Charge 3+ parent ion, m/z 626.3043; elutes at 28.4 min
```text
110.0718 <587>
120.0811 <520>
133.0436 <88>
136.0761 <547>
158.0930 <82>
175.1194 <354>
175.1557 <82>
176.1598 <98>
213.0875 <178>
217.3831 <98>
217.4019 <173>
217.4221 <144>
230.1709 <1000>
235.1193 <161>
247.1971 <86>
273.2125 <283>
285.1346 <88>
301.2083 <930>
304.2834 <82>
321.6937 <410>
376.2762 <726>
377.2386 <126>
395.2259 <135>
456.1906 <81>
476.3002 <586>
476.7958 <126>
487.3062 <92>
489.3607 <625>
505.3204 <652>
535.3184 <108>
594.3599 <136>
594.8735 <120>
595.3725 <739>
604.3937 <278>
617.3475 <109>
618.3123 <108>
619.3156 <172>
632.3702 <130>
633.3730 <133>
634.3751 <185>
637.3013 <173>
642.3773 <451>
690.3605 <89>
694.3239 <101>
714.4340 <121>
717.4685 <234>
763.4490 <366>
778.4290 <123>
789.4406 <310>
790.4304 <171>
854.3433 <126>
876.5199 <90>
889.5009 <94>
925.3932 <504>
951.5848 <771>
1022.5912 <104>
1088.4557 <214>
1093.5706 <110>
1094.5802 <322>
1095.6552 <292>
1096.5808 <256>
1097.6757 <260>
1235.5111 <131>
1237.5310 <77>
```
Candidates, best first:
#1 (tmt)-YEN(deam)GC(cam)AYFHEK(tmt) (very likely)
PTMs: a TMT 6/10/11-plex tag on the N-terminus, deamidation on N3, carbamidomethylation on C5 and a TMT 6/10/11-plex tag on K11
Chemical formula: C79[13C]8H123N17[15N]2O25S
Calculated monoisotopic mass: 1875.8867 Da
Mass error: +2.3 ppm
Explained intensity: 40%
Bond coverage: 8 of 10
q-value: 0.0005
What each peak is: 110.0718 imm. H, 120.0811 imm. F, 133.0436 imm. C(cam), 136.0761 imm. Y, 230.1709 whole tag, 321.6937 y3(2+), 376.2762 y1, 395.2259 y4(2+), 487.3062 y2-H2O, 505.3204 y2, 637.3013 b3, 642.3773 y3, 694.3239 b4, 789.4406 y4, 854.3433 b5, 925.3932 b6, 1088.4557 b7, 1235.5111 b8

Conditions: Taxon: Rattus norvegicus. Experimental condition: material: adenohypophysis; multiplexed conditions: negative control and GnRH (gonadorelin) treated. Proteins were digested with trypsin. MS/MS on Q Exactive HF, fragmentation by HCD.